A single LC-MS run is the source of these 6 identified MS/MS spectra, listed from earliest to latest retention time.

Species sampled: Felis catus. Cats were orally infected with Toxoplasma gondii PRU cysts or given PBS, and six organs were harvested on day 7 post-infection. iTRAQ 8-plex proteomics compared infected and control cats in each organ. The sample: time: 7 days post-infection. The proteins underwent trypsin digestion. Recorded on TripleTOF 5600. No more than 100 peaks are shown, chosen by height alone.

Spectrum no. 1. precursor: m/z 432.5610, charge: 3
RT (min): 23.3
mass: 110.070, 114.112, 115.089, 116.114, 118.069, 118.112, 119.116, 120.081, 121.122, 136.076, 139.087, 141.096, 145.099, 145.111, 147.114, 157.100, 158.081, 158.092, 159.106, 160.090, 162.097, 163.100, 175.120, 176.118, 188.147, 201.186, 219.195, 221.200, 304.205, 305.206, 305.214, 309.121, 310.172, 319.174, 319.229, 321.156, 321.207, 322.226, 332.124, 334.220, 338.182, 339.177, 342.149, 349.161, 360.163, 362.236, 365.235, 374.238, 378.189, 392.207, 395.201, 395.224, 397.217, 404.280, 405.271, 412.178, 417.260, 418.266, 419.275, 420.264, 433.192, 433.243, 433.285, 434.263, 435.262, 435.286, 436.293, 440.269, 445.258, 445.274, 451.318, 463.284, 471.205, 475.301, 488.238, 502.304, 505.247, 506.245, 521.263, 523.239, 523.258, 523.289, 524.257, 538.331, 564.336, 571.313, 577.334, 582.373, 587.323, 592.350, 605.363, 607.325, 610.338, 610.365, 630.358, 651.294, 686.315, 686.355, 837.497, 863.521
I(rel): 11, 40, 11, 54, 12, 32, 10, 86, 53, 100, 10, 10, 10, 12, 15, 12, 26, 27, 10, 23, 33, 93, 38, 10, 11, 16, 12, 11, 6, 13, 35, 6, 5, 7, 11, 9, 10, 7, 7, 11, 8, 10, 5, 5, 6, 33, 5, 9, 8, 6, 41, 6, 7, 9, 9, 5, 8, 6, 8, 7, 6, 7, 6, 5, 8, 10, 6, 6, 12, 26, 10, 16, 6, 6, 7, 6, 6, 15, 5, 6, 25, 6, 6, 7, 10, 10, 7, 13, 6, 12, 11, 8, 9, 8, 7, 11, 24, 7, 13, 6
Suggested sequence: [iTRAQ8plex]-GTFYQGYR
Estimated probability: 99%
Molecular formula: C53[13C]7H86N15[15N]O16 | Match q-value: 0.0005 | Organism: Felis catus | Order not shown by the fragments: none
Ions assigned:
y1: 175.12
y2: 338.18
y3: 395.20
y4: 523.26
y5: 686.32
b1: 362.24
b2: 463.28
b3: 610.34
y1-17: 158.09
y2-17: 321.16
y4-17: 506.25
b2-18: 445.27
b3-18: 592.35
a2: 435.29
immonium Y: 136.08
whole tag: 305.21
tag reporter: 114.11
tag reporter: 116.11
tag reporter: 118.11
tag reporter: 119.12
tag reporter: 121.12
a2 iso1: 436.29
y4 iso1: 524.26

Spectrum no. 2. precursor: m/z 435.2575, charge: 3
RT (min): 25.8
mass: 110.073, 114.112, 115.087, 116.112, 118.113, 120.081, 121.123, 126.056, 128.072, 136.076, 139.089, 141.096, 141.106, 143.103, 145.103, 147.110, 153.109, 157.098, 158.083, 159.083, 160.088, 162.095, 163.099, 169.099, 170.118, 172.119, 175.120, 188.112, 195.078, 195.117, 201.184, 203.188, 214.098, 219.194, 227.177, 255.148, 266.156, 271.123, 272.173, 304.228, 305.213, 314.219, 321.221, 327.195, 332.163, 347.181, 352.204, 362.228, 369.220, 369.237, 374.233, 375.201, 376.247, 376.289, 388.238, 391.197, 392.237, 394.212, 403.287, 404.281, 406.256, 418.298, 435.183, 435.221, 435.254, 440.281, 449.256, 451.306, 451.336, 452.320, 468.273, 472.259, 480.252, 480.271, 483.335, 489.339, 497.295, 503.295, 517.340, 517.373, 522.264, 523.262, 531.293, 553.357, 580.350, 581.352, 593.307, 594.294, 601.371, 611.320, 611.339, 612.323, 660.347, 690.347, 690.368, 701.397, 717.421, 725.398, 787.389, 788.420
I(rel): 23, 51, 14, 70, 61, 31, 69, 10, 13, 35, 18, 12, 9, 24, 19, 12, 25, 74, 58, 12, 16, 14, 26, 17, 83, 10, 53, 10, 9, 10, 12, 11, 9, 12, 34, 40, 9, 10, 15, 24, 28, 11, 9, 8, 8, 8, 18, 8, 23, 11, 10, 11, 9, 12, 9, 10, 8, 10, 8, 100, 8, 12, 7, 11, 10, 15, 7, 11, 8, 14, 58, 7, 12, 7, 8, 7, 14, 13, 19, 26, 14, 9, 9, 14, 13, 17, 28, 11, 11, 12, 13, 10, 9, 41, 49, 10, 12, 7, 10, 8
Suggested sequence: [iTRAQ8plex]-VLPPAYSPR
Estimated probability: 99%
Molecular formula: C54[13C]7H98N15[15N]O15 | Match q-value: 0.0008 | Organism: Felis catus | Order not shown by the fragments: Y6-S7
Ions assigned:
y1: 175.12
y2: 272.17
y4: 522.26
y5: 593.31
y6: 690.35
y7^2: 394.21
b1: 404.28
b2: 517.37
y2-17: 255.15
a1: 376.29
internal-PAY: 332.16
immonium Y: 136.08
whole tag: 305.21
tag reporter: 114.11
tag reporter: 116.11
tag reporter: 118.11
y4 iso1: 523.26

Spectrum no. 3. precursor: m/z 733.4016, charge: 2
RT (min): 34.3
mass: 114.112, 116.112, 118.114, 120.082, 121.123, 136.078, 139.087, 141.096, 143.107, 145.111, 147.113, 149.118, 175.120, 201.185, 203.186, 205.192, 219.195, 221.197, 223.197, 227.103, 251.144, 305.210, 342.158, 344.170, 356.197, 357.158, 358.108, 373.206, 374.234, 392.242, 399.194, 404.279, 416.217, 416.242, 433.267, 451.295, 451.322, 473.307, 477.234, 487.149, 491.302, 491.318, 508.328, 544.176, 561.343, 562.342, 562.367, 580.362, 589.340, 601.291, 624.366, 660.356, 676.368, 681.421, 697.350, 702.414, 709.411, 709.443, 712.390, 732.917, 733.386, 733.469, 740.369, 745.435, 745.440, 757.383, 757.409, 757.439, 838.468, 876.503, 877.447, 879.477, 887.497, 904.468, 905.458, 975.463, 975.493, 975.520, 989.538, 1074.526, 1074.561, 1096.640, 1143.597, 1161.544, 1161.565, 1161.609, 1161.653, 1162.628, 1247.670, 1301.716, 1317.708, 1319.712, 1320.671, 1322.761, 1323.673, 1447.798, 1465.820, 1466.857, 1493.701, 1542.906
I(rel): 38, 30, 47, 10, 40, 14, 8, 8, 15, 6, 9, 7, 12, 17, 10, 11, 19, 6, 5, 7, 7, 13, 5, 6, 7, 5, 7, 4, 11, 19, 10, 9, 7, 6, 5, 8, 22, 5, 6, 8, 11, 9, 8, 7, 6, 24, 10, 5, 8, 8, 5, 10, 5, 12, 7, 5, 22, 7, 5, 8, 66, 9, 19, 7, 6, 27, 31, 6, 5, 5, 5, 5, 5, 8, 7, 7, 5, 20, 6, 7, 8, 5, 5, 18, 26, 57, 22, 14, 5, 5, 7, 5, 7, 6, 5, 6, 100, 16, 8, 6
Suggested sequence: [iTRAQ8plex]-SVAFPPFPSGR
Estimated probability: 99%
Molecular formula: C62[13C]7H104N17[15N]O17 | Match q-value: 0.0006 | Organism: Felis catus | Order not shown by the fragments: P6-F7, P8-G10
Ions assigned:
y1: 175.12
y4: 416.22
y6: 660.36
y7: 757.41
y8: 904.47
y9: 975.49
y10: 1074.56
b1: 392.24
b2: 491.32
b3: 562.34
b4: 709.41
y4-17: 399.19
y7-17: 740.37
b2-18: 473.31
a4: 681.42
whole tag: 305.21
tag reporter: 114.11
tag reporter: 116.11
tag reporter: 118.11
tag reporter: 121.12

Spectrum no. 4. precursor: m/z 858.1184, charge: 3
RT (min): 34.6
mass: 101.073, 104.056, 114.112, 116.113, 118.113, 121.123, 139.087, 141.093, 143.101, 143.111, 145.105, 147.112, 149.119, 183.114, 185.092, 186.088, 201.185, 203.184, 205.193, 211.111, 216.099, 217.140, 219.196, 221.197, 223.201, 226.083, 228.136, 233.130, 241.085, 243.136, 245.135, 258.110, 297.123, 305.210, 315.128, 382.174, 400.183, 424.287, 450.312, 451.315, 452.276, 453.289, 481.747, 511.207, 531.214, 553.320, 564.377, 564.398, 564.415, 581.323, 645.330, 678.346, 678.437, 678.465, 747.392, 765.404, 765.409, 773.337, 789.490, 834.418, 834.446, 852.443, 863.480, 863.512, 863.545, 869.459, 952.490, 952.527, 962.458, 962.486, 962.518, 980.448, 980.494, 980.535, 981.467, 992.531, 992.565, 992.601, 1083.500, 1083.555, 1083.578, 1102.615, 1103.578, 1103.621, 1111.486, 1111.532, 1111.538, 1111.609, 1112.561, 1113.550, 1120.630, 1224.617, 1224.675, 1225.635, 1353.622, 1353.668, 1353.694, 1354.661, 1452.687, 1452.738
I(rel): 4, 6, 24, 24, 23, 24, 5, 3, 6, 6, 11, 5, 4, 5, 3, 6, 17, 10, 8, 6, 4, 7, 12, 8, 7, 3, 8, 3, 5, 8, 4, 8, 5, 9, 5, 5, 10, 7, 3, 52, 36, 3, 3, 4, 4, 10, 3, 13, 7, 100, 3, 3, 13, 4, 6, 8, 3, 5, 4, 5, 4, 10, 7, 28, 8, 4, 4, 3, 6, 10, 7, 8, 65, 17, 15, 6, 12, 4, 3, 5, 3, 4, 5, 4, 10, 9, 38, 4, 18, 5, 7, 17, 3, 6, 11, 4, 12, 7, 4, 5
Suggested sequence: [iTRAQ8plex]-FEPSSQMIEVQEGQNLK[iTRAQ8plex]
Estimated probability: 99%
Molecular formula: C98[13C]14H182N28[15N]2O36S | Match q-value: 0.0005 | Order not shown by the fragments: P3-S4, G13-Q14
Ions assigned:
y1: 451.32
y2: 564.40
y3: 678.44
y5: 863.51
y6: 992.57
y7: 1120.63
b1: 452.28
b2: 581.32
b4: 765.41
b5: 852.44
b6: 980.49
b7: 1111.54
b8: 1224.62
b9: 1353.67
b10: 1452.74
y4-17: 789.49
y7-18: 1102.62
y7-17: 1103.58
b4-18: 747.39
b5-18: 834.42
b6-18: 962.49
a1: 424.29
a2: 553.32
internal-PS: 185.09
internal-GQ: 186.09
internal-SQ: 216.10
internal-VQ: 228.14
internal-IE: 243.14
internal-QE: 258.11
internal-QEG: 315.13
internal-PSSQ: 400.18
immonium M: 104.06
whole tag: 305.21
tag reporter: 114.11
tag reporter: 116.11
tag reporter: 118.11
tag reporter: 121.12
y7-18 iso1: 1103.62

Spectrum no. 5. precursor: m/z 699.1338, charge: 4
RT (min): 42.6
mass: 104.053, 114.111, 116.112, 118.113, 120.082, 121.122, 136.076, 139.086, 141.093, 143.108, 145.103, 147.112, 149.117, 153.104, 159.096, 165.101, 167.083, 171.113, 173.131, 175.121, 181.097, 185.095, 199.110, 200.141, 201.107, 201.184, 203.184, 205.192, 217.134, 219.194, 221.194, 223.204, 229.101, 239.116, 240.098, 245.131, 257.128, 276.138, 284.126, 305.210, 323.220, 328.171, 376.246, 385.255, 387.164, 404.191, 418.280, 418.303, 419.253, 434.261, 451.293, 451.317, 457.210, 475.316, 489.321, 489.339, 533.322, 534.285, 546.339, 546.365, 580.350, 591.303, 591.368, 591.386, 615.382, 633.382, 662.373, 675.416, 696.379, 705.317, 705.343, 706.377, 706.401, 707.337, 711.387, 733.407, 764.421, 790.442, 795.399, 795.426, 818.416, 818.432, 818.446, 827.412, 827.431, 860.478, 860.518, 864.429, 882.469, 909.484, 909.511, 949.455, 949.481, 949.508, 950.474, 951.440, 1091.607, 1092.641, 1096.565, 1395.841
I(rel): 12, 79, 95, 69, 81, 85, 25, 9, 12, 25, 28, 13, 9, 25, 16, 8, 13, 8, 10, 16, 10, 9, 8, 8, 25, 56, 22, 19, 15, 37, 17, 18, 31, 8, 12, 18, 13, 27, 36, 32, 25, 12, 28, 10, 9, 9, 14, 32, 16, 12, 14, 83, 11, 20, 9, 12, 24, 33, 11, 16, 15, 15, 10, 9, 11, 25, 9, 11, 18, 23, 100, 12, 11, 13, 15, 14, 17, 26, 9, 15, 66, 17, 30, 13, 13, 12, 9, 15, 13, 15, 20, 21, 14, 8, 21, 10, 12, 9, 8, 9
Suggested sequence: [iTRAQ8plex]-AVASLNTPFIPADPSVPTMEK[iTRAQ8plex]
Estimated probability: 90%
Molecular formula: C112[13C]14H205N29[15N]2O37S | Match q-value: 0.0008 | Organism: Felis catus | Order not shown by the fragments: L5-N6, T7-V16, P17-T18
Ions assigned:
y1: 451.32
y2: 580.35
y3: 711.39
y5: 909.51
b1: 376.25
b2: 475.32
b3: 546.37
b4: 633.38
b6: 860.52
y4-17: 795.43
b4-18: 615.38
immonium M: 104.05
whole tag: 305.21
tag reporter: 114.11
tag reporter: 116.11
tag reporter: 118.11
tag reporter: 121.12

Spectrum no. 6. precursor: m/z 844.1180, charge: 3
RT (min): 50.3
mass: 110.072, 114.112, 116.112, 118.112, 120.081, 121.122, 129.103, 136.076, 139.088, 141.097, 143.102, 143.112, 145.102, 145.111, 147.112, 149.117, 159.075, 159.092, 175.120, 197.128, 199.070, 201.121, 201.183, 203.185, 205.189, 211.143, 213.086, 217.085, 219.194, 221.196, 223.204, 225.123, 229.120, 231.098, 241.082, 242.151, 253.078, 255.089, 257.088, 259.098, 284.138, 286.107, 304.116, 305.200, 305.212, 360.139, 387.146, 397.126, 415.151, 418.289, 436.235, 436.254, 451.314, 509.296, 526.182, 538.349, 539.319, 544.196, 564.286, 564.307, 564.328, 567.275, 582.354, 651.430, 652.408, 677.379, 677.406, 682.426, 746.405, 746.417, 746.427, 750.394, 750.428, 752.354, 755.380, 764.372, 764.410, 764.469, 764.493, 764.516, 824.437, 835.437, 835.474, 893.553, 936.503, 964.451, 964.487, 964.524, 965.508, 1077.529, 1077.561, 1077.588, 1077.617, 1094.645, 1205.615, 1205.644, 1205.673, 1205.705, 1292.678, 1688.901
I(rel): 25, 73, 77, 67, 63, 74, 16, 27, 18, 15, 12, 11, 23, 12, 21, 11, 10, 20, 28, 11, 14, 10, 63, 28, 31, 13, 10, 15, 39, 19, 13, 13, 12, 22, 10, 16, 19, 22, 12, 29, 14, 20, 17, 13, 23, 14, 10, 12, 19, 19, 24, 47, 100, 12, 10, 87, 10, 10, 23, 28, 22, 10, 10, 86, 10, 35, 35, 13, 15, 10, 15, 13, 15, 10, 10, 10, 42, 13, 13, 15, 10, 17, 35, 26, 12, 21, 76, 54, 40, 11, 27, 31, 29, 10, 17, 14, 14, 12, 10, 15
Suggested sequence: [iTRAQ8plex]-MQLSAELQSDTEEILSK[iTRAQ8plex]
Estimated probability: 99%
Molecular formula: C94[13C]14H184N26[15N]2O38S | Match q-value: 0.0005 | Organism: Felis catus | Order not shown by the fragments: S4-A5, D10-E12
Ions assigned:
y1: 451.31
y2: 538.35
y3: 651.43
y4: 764.52
y5: 893.55
b1: 436.25
b2: 564.31
b3: 677.41
b5: 835.47
b6: 964.52
b7: 1077.59
b8: 1205.64
b9: 1292.68
b4-18: 746.42
internal-TEE: 360.14
whole tag: 305.21
tag reporter: 114.11
tag reporter: 116.11
tag reporter: 118.11
tag reporter: 121.12